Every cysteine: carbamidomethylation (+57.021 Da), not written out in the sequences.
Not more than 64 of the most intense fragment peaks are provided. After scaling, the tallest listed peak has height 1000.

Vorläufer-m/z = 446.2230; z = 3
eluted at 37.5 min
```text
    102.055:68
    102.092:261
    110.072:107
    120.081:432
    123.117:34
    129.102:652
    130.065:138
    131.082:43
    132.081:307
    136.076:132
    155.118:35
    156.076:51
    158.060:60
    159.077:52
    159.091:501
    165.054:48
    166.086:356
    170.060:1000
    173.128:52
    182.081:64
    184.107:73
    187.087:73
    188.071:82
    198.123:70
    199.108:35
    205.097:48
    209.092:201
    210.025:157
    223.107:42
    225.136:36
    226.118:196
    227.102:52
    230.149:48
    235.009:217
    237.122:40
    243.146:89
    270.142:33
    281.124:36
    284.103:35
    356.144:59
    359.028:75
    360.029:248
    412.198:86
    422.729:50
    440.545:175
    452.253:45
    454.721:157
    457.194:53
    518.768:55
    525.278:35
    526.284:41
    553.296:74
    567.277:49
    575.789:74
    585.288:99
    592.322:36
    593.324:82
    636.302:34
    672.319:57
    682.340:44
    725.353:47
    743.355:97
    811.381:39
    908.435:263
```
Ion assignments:
imm. E	102.06
imm. F	120.08
imm. W	159.09
y1	166.09
y2	237.12
b2-NH3	284.10
internal PEE	356.14
b3-NH3	412.20
prec-NH3+++	440.55
y4	452.25
y8++	454.72
internal PEET	457.19
y9++	518.77
y5	553.30
y10-NH3++	567.28
y10++	575.79
internal PEETK	585.29
internal PEETKS	672.32
y6	682.34
y7	811.38
y8	908.44
Possible peptides:
1) WNKPEETKSAF | near certain
Explained intensity: 34%
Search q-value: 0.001
Organism: Homo sapiens
Residues the ladder does not order: K8-S9

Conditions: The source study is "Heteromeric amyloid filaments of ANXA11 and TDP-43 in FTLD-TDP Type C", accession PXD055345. The sample material stems from Homo sapiens. Experimental condition: material: prefrontal cortex, sarkosyl-insoluble filament extract; clinical group: FTLD-TDP type C; extract: sarkosyl-insoluble, chymotrypsin digest; fraction: 2. Digestion protease: chymotrypsin. For these measurements the instrument was Q Exactive Plus and fragmentation was done by HCD.